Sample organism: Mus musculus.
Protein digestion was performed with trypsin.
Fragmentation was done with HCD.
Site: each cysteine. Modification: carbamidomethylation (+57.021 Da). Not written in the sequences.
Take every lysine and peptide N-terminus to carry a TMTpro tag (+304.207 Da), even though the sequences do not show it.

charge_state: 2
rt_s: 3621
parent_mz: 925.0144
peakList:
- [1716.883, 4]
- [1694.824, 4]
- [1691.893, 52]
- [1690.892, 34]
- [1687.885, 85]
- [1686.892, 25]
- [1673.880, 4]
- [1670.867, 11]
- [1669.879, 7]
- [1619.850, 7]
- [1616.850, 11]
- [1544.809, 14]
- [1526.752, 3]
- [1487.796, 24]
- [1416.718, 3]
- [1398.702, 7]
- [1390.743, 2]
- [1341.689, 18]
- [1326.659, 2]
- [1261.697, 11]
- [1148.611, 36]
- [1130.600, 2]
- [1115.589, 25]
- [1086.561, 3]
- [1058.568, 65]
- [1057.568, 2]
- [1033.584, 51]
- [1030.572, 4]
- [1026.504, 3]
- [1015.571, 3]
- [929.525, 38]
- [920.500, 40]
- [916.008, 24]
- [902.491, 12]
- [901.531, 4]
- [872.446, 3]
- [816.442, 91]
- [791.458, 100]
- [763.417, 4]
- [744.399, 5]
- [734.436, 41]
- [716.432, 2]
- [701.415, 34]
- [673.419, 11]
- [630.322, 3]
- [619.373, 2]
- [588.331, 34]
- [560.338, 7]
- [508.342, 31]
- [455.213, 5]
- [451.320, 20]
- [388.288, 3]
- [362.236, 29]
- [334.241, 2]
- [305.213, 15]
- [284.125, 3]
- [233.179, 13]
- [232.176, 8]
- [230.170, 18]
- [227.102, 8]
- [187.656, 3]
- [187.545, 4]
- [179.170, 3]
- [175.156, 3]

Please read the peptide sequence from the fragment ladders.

The precursor has m/z 925.0144 and charge 2+, which gives a neutral mass of 1848.014 Da.

y fragments, read from the C-terminus, starting with one water and one proton (19.018):
y1 451.320: +432.302 = K(+304.21)
y2 508.342: +57.022 = G
y4 734.436: +226.094 = a gap that could be E + P
y5 791.458: +57.022 = G
y6 920.500: +129.042 = E
y7 1033.584: +113.084 = L/I
y8 1148.611: +115.027 = D
y9 1261.697: +113.086 = L/I
y10 1390.743: +129.046 = E
y11 1487.796: +97.053 = P
What is left from the last y ion to MH+: 361.23 = G with the terminal +304.21

The b ions, taken from the N-terminus, build up from a proton (1.007):
b1 362.236: +361.229 = G with the terminal +304.21
b3 588.331: +226.095 = a gap that could be E + P
b4 701.415: +113.084 = L/I
b5 816.442: +115.027 = D
b6 929.525: +113.083 = L/I
b7 1058.568: +129.043 = E
b8 1115.589: +57.021 = G
b10 1341.689: +226.100 = a gap that could be E + P
b11 1398.702: +57.013 = G
Last b -> MH+ - H2O (whole peptide): 432.31 = K(+304.21)

The steps fix GPELDLEG[gap 226.100]GK, where a mass stands for residues that they leave open. L = Leu or Ile.

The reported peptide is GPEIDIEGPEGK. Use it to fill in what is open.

The gap of 226.100 is PE, calculated 226.095.
Peptide mass: 1848.013 Da (calculated).

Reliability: 0.99
Fragment assignments: int. PE = 227.102, int. EGP = 284.125, tag ion = 305.213, a1 = 334.241, b1 = 362.236, y1 = 451.320, int. PEID = 455.213, y2 = 508.342, a3 = 560.338, b3 = 588.331, y3-H2O = 619.373, a4 = 673.419, b4 = 701.415, y4-H2O = 716.432, y4 = 734.436, y11²⁺ = 744.399, y5 = 791.458, b5 = 816.442, a6 = 901.531, y6-H2O = 902.491, precursor-H2O²⁺ = 916.008, y6 = 920.500, b6 = 929.525, y7-H2O = 1015.571, a7 = 1030.572, y7 = 1033.584, b7 = 1058.568, b8 = 1115.589, y8-H2O = 1130.600, y8 = 1148.611, y9 = 1261.697, b10 = 1341.689, y10 = 1390.743, b11 = 1398.702, y11 = 1487.796